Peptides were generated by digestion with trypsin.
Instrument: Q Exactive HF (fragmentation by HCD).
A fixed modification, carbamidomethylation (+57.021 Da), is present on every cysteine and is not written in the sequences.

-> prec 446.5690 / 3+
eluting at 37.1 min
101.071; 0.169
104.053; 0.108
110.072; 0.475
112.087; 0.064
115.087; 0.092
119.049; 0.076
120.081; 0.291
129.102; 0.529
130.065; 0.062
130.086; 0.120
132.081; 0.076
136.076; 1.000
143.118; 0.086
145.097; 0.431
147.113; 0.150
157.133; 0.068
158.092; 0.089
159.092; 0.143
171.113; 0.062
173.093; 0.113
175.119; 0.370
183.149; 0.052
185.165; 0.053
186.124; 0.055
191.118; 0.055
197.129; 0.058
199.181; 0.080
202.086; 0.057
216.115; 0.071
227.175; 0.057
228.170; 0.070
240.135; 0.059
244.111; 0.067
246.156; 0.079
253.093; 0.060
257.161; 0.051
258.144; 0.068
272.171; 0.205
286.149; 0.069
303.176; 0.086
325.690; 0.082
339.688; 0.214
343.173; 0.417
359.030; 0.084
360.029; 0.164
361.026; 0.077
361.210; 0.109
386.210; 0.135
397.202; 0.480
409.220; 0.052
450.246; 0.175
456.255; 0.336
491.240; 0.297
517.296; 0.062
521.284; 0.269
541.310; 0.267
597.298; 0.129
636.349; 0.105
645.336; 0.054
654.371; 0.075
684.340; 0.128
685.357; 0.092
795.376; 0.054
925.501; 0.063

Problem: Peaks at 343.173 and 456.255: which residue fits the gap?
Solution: The gap equals 113.082 and corresponds to leucine or isoleucine (L/I), which has a residue mass of 113.084.

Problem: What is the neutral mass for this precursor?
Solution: Result 1336.685 Da; calc: (m/z − 1.00728) × 3.

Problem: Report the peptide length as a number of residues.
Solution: Residue count: 11.

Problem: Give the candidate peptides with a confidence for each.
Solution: RADLPTYAFQR, probability 0.90

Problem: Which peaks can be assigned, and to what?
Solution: immonium Q = 101.071; immonium R-NH3 = 112.087; immonium F = 120.081; immonium Y = 136.076; y1-NH3+ = 158.092; y1+ = 175.119; y2-NH3+ = 286.149; y2+ = 303.176; b3+ = 343.173; b7++ = 409.220; y3+ = 450.246; b4+ = 456.255; y4+ = 521.284; b6-H2O+ = 636.349; y5+ = 684.340